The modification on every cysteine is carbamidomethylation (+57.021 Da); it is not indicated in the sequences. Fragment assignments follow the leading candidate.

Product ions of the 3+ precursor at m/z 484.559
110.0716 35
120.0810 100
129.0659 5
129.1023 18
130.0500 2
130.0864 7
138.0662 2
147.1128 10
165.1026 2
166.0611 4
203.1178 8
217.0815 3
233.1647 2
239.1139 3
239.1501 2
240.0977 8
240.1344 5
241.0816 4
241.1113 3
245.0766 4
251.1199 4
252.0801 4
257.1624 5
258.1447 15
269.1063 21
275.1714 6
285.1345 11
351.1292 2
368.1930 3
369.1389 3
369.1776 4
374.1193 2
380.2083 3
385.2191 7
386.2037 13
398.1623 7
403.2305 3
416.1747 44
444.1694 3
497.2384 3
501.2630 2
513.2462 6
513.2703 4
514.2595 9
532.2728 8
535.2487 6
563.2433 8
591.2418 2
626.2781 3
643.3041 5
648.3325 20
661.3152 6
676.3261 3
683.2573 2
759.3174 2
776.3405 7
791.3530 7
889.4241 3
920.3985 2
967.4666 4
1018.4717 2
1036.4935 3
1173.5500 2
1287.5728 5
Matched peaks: 110.0716 = imm H; 120.0810 = imm F; 129.1023 = y1-H2O; 130.0864 = y1-NH3; 147.1128 = y1; 217.0815 = internal-DE-CO; 241.1113 = internal-MH-CO; 245.0766 = internal-DE; 251.1199 = a2; 257.1624 = y2-H2O; 258.1447 = y2-NH3; 269.1063 = internal-MH; 275.1714 = y2; 285.1345 = internal-HF; 374.1193 = internal-DEE; 385.2191 = y3-H2O; 386.2037 = y3-NH3; 398.1623 = b3-H2O; 403.2305 = y3; 416.1747 = b3; 513.2462 = internal-HFLD; 514.2595 = y4-H2O; 532.2728 = y4; 535.2487 = a4; 563.2433 = b4; 643.3041 = y5-H2O; 648.3325 = a5; 661.3152 = y5; 676.3261 = b5; 759.3174 = y6-NH3; 776.3405 = y6; 791.3530 = b6; 889.4241 = y7; 920.3985 = b7; 1036.4935 = y8; 1173.5500 = y9; 1287.5728 = y10-NH3
Leading candidate: FMHFLDEEQQK - 99%
Chemical formula: C65H94N16O20S
Bond coverage: 9 of 10
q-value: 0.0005
Stretches of unproven order: F1-M2

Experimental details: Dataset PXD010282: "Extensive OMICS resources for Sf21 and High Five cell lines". The study covers Spodoptera frugiperda and Trichoplusia ni. Sample conditions: strain: Sf21; material: cells; extract: tryptic peptides, high pH reversed-phase prefractionated; method: MaxQuant Andromeda peak list, HCD FTMS. Proteolytic enzyme: trypsin. Peaks come from MaxQuant's processed lists, in which most multiply charged fragments are given as 1+.